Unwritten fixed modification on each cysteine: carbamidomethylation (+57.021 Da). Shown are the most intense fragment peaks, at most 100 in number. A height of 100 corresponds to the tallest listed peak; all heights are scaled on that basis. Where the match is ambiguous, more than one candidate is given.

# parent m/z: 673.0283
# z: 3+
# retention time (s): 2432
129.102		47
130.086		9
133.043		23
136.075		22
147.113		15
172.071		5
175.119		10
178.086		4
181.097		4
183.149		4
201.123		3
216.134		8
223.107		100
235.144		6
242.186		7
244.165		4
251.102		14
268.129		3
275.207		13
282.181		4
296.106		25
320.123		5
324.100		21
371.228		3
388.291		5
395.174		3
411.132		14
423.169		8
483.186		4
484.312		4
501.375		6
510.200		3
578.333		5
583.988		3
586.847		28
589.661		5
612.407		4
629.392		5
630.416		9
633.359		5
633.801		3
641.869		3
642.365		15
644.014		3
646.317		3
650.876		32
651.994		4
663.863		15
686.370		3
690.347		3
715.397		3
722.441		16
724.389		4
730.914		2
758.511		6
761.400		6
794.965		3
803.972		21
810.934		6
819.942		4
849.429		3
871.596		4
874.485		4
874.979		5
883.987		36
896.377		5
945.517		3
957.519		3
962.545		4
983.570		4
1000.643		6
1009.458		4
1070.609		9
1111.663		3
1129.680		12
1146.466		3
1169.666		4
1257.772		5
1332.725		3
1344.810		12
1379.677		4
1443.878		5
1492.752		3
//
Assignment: SYCYVSKEELKELLKK - firm, 99%
Intensity explained: 66%
Protein match: Isopentenyl-diphosphate Delta-isomerase 1 (IDI1, Q13907)
Residues: 170-185
Observed mass: 2016.063 Da
Residues the ladder does not order: none
Peaks accounted for: 129.10 [y1-H2O] | 130.09 [y1-NH3] | 133.04 [immonium C(cam)] | 136.08 [immonium Y] | 147.11 [y1] | 216.13 [int. SK] | 223.11 [a2] | 242.19 [int. LK] | 251.10 [b2] | 275.21 [y2] | 296.11 [int. YC-CO] | 324.10 [int. YC] | 371.23 [int. ELK] | 388.29 [y3] | 411.13 [b3] | 423.17 [int. CYV] | 484.31 [int. LKEL] | 501.38 [y4] | 510.20 [int. CYVS] | 589.66 [y14+++] | 612.41 [y5-H2O] | 629.39 [y10++] | 630.42 [y5] | 644.01 [y15+++] | 722.44 [y12++] | 758.51 [y6] | 794.97 [y13-H2O++] | 803.97 [y13++] | 871.60 [y7] | 874.98 [y14-H2O++] | 883.99 [y14++] | 1000.64 [y8] | 1111.66 [y9-H2O] | 1129.68 [y9] | 1146.47 [b9] | 1257.77 [y10] | 1344.81 [y11] | 1443.88 [y12]

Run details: Species of origin: Homo sapiens. The sample: clinical group: histologically normal; time: fetal; material: testis; extract: basic reversed-phase peptide fractionation; method: basic reversed-phase fractionation, LTQ Orbitrap Elite; fraction: 11. Peptides were generated by digestion with trypsin. Tandem mass spectra were obtained by HCD.